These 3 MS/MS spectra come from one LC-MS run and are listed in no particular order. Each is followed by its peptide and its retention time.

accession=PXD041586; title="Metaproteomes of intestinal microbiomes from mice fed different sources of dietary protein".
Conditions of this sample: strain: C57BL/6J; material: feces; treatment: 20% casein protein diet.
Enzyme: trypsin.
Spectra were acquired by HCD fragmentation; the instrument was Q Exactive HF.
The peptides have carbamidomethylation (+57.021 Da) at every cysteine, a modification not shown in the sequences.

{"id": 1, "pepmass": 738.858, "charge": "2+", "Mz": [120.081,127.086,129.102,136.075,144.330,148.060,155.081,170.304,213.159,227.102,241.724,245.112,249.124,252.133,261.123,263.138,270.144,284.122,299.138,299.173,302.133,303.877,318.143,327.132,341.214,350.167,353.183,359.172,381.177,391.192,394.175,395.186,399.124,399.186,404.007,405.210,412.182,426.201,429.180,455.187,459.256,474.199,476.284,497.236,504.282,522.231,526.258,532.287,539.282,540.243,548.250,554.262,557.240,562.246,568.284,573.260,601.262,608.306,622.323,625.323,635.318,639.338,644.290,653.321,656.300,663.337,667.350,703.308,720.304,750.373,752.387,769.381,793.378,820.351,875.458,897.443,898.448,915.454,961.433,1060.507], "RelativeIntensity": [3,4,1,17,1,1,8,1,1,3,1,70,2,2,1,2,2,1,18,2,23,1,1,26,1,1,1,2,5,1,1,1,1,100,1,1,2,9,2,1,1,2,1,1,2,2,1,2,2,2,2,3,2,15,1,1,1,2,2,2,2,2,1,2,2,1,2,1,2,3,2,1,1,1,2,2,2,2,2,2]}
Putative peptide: YYVLGATFYPGPE (secure, 99%)
Peaks accounted for: [(120.081, "immonium F"), (127.086, "internal PG-CO"), (136.075, "immonium Y"), (148.060, "y1+"), (155.081, "internal PG"), (213.159, "internal VL"), (227.102, "y2-H2O+"), (245.112, "y2+"), (249.124, "internal TF"), (252.133, "internal PGP"), (261.123, "internal YP"), (263.138, "internal YV"), (284.122, "y3-H2O+"), (299.138, "a2+"), (302.133, "y3+"), (318.143, "internal YPG"), (327.132, "b2+"), (341.214, "internal VLGA"), (381.177, "y4-H2O+"), (394.175, "internal TFY-H2O"), (399.186, "y4+"), (412.182, "internal TFY"), (426.201, "b3+"), (539.282, "b4+"), (562.246, "y5+"), (750.373, "b7-H2O+"), (897.443, "b8-H2O+"), (898.448, "b8-H2O+ M+1"), (915.454, "b8+"), (1060.507, "b9-H2O+")]
Eluted at 110.1 min

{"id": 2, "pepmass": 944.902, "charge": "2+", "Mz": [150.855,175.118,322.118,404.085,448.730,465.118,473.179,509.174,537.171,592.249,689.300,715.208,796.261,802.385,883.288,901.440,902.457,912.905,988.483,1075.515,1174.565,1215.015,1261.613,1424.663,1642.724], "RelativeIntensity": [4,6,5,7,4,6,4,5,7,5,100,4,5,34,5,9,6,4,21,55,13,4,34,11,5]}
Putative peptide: SCGCYSVSSVLPGCAER (secure, 99%)
Peaks accounted for: [(175.118, "y1+"), (465.118, "b4+"), (592.249, "y5+"), (689.300, "y6+"), (715.208, "b6+"), (796.261, "b7-H2O+"), (802.385, "y7+"), (883.288, "b8-H2O+"), (901.440, "y8+"), (988.483, "y9+"), (1075.515, "y10+"), (1174.565, "y11+"), (1261.613, "y12+"), (1424.663, "y13+")]
Eluted at 66.8 min

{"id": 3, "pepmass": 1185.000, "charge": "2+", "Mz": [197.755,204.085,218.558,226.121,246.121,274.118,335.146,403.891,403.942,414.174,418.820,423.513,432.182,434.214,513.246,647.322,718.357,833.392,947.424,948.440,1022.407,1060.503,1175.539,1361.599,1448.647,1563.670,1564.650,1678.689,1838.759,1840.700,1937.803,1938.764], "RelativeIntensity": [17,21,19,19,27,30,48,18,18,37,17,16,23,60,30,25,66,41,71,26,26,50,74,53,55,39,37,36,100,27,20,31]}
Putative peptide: SWGTVCDDSWDLNDANVVCR (secure, 99%)
Peaks accounted for: [(246.121, "a2+"), (274.118, "b2+"), (335.146, "y2+"), (414.174, "b4-H2O+"), (432.182, "b4+"), (434.214, "y3+"), (513.246, "b5-H2O+"), (647.322, "y5+"), (718.357, "y6+"), (833.392, "y7+"), (947.424, "y8+"), (1060.503, "y9+"), (1175.539, "y10+"), (1361.599, "y11+"), (1448.647, "y12+"), (1563.670, "y13+"), (1678.689, "y14+"), (1838.759, "y15+"), (1937.803, "y16+")]
Eluted at 91.2 min